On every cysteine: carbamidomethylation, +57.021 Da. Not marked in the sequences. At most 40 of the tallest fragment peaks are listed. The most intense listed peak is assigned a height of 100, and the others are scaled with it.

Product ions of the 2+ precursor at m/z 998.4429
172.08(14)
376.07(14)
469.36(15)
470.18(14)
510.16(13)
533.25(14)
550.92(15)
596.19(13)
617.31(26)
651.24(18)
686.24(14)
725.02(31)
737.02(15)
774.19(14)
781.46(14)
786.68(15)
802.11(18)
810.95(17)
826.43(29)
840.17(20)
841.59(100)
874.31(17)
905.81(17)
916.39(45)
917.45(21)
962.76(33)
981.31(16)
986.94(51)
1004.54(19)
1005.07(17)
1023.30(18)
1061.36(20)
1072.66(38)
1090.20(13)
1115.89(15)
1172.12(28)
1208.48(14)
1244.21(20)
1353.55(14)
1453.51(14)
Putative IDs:
* NGIEETGSFGDDEIAGQEK 90%
Mods: none
Calculated monoisotopic mass: 1994.8705 Da
Precursor mass error: +0.4 ppm
Bond coverage: 6 of 18
Protein: Na-Ca exchanger/integrin-beta4 (Tery_4754, Q10VL5)
Taxon: Trichodesmium erythraeum
Order taken from the database: N1-G2, I3-E5, T6-S8, E13-K19
Annotated peaks:
172.08(14) b2
376.07(14) unknown
469.36(15) unknown
470.18(14) unknown
510.16(13) unknown
533.25(14) unknown
550.92(15) unknown
596.19(13) unknown
617.31(26) unknown
651.24(18) unknown
686.24(14) unknown
725.02(31) unknown
737.02(15) unknown
774.19(14) y7
781.46(14) unknown
786.68(15) unknown
802.11(18) unknown
810.95(17) unknown
826.43(29) unknown
840.17(20) unknown
841.59(100) unknown
874.31(17) unknown
905.81(17) unknown
916.39(45) unknown
917.45(21) unknown
962.76(33) unknown
981.31(16) unknown
986.94(51) unknown
1004.54(19) y9
1005.07(17) unknown
1023.30(18) unknown
1061.36(20) y10
1072.66(38) unknown
1090.20(13) unknown
1115.89(15) unknown
1172.12(28) unknown
1208.48(14) y11
1244.21(20) unknown
1353.55(14) unknown
1453.51(14) y14

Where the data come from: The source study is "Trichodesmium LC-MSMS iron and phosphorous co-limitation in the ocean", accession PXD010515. Species: Trichodesmium erythraeum IMS101. Sample conditions: strain: IMS101. The digest was prepared with trypsin. The spectra were recorded on Orbitrap Fusion. Low-resolution MS/MS; allow 0.5 m/z on fragment masses.